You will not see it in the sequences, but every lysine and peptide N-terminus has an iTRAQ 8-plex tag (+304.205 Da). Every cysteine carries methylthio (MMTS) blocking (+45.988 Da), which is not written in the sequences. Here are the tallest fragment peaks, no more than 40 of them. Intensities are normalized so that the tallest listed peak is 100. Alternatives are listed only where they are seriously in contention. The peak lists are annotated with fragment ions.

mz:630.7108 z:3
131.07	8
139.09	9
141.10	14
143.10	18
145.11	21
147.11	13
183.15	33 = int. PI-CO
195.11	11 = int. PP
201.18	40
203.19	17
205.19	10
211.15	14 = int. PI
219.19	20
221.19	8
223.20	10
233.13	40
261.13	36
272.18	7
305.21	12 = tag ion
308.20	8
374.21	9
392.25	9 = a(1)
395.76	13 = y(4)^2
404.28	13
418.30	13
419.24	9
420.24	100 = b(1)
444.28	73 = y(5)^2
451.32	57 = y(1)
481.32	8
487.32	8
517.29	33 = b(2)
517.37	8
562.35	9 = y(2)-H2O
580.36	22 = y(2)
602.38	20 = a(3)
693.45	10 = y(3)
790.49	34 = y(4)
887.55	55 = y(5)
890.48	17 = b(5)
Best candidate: DPIPYLPPLEK - almost certain
PTMs: only the fixed ones
Formula: C76[13C]14H144N18[15N]2O23
Calculated mass: 1889.1124 Da
Precursor error: -0.9 ppm
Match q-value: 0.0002
Protein match: U1 small nuclear ribonucleoprotein 70 kDa (SNRNP70, P08621)
Order not shown by the fragments: I3-Y5

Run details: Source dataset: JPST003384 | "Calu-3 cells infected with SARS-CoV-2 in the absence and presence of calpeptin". Source organism: Homo sapiens. Cleaved with trypsin. The data come from TripleTOF 5600.